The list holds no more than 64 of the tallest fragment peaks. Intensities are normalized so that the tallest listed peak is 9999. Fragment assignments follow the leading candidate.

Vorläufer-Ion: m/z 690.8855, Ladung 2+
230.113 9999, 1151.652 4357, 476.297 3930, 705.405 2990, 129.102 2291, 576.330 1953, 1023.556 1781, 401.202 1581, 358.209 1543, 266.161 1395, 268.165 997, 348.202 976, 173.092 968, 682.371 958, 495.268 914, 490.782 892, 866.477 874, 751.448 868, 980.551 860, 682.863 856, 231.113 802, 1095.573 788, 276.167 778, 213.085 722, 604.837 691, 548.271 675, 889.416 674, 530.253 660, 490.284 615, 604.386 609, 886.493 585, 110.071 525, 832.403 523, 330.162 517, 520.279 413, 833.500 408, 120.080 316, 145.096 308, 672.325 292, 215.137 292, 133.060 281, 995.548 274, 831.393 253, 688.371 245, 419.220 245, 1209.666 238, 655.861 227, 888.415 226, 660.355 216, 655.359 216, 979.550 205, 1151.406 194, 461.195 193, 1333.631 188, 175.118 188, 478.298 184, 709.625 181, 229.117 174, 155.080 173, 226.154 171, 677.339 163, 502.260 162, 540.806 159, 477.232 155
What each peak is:
mz,ion
133.060,y_1 +N
230.113,y_2 +P
358.209,y_3 +K
495.268,y_4 +H
705.405,y_6 +PL
833.500,y_7 +K
980.551,y_8 +F
490.782,y_8++
1095.573,y_9 +D
604.837,y_10++ +L
655.359,y_11++ +T
173.092,b_2 +AT
401.202,b_4 +LD
548.271,b_5 +F
886.493,b_8 +KPL
1023.556,b_9 +H
1151.652,b_10 +K
576.330,b_10++
213.085,y_2-NH3
688.371,y_6-NH3
155.080,b_2-H2O
268.165,b_3-H2O
530.253,b_5-H2O
145.096,a_2
520.279,a_5
682.371,precursor-NH3++
215.137,int(TL)
226.154,int(KP)
229.117,int(LD)
266.161,int(HK)
276.167,int(FK)
330.162,int(TLD)
348.202,int(PLH)
476.297,int(KPLH)
477.232,int(TLDF)
110.071,immonium H
120.080,immonium F
655.861,y_11++ isotope
Peptide call: ATLDFKPLHKPN, 99%
Chemical formula: C64H101N17O17 | Calculated mass: 1379.7561 Da | Mass error: +0.2 ppm | Organism: Homo sapiens | Order not fixed by the main ion series: P7-L8

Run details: The sample was prepared from Homo sapiens. The data were collected using HCD fragmentation.